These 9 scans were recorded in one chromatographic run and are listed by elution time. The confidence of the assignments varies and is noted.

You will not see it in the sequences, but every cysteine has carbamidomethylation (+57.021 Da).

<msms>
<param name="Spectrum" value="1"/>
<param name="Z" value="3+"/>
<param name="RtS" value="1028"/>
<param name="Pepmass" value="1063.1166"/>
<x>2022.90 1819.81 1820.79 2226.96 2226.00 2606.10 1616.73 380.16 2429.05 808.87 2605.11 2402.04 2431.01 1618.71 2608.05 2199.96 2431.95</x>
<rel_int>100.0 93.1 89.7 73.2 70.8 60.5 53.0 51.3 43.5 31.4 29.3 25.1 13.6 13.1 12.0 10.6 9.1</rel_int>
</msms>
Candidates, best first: no confident match

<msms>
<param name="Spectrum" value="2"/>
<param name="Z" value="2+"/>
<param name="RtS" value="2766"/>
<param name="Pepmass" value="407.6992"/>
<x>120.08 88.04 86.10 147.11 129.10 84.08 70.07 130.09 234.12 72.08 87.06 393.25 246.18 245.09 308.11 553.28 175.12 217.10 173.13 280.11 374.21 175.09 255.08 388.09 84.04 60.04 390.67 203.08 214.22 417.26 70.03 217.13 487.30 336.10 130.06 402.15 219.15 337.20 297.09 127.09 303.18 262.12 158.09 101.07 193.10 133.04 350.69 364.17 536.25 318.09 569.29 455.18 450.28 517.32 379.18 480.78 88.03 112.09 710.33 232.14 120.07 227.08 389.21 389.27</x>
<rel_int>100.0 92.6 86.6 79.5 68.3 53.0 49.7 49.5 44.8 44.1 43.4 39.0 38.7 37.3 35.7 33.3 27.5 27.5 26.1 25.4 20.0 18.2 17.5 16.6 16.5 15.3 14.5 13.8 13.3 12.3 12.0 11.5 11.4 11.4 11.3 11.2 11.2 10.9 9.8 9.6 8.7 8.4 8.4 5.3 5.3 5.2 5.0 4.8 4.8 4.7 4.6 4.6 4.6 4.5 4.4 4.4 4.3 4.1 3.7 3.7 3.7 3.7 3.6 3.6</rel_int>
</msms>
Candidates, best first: unassigned

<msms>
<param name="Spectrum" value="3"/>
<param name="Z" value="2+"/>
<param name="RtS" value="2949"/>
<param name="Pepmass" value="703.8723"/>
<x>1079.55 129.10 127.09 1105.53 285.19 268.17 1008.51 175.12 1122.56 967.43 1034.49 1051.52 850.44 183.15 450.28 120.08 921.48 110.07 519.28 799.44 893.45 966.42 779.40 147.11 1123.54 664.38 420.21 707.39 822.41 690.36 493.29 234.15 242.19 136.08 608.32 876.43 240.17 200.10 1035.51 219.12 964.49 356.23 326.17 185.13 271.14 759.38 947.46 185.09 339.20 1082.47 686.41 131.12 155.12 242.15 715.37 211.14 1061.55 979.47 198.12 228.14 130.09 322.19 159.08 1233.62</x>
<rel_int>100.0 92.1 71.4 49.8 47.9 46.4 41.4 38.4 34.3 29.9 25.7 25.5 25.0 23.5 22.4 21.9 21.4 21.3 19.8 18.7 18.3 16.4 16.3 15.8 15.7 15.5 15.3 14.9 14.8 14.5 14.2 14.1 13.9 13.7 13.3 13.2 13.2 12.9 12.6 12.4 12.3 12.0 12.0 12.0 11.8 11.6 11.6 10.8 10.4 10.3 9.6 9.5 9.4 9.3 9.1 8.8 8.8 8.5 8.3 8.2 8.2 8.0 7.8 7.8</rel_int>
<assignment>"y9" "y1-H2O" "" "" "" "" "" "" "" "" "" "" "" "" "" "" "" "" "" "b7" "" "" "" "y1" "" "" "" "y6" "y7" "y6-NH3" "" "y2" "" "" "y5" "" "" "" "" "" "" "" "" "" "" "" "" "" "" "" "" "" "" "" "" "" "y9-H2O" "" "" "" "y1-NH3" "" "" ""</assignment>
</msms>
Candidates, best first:
* KAQEKDVNIM[Oxidation]SK (confidence 60%)
* something else (confidence 40%)

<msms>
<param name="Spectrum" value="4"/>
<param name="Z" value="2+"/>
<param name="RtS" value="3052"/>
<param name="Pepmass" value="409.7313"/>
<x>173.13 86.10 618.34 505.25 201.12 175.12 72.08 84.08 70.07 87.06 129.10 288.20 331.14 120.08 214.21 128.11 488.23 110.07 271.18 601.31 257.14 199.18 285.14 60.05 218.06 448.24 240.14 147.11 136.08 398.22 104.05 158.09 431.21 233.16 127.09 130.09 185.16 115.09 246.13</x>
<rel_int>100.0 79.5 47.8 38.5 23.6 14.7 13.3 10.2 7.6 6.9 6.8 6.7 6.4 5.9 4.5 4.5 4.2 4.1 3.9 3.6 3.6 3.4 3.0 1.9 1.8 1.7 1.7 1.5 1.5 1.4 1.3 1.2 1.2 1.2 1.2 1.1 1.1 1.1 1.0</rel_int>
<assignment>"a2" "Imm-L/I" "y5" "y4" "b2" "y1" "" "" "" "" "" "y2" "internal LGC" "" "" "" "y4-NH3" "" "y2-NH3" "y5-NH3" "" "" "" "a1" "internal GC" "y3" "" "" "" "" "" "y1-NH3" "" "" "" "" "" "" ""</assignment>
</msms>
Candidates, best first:
* SLLGCLR (confidence 85%)
* something else (confidence 15%)

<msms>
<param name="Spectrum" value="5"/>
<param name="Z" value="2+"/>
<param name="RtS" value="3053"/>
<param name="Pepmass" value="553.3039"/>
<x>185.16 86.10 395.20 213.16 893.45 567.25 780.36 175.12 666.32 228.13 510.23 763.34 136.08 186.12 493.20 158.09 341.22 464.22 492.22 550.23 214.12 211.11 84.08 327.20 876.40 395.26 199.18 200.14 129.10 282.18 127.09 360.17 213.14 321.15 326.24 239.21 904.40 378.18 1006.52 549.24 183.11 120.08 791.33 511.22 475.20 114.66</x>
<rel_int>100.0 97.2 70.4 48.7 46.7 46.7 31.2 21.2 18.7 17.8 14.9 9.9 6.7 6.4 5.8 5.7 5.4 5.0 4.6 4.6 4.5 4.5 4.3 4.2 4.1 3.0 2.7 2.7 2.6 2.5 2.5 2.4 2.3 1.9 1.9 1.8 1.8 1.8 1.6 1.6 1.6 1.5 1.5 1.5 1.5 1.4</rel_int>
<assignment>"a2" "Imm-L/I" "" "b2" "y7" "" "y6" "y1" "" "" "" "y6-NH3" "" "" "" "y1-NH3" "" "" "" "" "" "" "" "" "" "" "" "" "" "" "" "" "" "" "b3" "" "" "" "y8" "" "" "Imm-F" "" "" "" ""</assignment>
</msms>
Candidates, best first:
* VLLQNFDTR (confidence 45%)
* something else (confidence 55%)

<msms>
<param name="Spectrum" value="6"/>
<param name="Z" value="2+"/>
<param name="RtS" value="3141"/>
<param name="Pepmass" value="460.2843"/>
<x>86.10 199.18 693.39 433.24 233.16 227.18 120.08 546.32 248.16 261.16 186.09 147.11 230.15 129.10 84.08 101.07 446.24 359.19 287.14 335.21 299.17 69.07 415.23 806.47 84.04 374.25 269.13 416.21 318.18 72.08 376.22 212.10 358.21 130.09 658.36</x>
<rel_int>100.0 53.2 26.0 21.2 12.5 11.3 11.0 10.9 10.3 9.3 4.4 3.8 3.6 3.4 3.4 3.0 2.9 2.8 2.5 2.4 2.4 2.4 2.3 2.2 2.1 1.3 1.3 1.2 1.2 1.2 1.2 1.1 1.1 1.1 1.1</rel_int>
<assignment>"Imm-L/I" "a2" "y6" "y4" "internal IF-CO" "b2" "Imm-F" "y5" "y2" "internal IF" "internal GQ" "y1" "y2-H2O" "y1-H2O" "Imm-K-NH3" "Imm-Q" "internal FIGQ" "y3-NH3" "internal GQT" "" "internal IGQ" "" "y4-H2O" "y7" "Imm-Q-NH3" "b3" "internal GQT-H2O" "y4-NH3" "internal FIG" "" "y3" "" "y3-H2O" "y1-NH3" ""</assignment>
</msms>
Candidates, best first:
* IIFIGQTK (confidence 85%)
* LIFIGQTK (confidence 15%)
The I/L forms fit the peaks equally well.

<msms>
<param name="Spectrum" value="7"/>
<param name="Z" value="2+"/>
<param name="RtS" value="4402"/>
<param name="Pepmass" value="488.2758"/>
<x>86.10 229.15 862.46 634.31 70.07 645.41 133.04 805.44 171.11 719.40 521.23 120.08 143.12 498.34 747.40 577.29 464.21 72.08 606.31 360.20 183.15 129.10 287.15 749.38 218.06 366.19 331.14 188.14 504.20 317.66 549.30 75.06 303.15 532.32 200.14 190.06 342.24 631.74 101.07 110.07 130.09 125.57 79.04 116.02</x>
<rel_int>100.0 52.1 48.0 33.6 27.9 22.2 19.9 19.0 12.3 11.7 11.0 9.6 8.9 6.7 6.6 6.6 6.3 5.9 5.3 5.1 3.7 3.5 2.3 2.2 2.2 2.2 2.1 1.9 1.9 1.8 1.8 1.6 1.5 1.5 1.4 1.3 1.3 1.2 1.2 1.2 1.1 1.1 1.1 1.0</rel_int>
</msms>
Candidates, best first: unassigned

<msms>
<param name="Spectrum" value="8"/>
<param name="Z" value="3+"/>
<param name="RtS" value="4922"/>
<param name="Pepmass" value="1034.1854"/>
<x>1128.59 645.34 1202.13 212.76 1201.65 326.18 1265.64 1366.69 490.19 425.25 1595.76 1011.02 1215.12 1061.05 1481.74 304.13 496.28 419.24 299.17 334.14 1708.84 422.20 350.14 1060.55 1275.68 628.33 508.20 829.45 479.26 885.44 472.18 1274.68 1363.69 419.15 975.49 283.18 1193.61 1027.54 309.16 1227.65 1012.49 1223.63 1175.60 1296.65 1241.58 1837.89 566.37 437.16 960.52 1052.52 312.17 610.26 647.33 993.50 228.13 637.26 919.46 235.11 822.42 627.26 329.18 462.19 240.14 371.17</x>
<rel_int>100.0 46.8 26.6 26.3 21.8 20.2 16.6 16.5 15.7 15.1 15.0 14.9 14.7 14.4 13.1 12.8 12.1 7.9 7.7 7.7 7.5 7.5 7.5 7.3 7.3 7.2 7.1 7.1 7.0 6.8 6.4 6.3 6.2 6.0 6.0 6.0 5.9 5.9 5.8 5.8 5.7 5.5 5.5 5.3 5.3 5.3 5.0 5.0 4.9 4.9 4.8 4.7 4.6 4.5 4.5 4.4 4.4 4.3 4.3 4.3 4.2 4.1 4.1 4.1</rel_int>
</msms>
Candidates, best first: unknown

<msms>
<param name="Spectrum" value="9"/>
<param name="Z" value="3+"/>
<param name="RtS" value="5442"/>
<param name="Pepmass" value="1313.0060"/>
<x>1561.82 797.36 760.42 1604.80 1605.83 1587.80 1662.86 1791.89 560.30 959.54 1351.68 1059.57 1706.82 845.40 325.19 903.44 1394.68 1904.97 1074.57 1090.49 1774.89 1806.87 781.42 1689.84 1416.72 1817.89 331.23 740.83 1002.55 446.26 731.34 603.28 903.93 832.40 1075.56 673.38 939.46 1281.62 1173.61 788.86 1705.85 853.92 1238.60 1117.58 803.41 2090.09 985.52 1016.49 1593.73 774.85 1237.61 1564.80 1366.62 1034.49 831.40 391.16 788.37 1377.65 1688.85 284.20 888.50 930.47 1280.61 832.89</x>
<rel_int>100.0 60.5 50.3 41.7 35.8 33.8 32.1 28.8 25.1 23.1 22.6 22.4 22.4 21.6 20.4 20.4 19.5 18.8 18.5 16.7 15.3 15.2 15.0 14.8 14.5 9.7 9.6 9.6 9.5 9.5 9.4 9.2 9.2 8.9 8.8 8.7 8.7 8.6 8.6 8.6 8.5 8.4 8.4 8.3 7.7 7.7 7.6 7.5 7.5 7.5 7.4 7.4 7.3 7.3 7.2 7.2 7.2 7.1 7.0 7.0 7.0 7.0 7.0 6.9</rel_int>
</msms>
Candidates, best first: no reliable match

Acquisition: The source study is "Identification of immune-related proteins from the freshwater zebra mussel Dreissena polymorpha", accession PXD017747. The sample originates from Dreissena polymorpha. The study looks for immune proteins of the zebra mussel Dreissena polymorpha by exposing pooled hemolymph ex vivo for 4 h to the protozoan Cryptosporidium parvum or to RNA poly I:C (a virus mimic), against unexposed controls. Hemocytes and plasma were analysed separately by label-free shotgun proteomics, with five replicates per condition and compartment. Proteins were cut into peptides with trypsin. Tandem mass spectra were obtained on Q Exactive HF.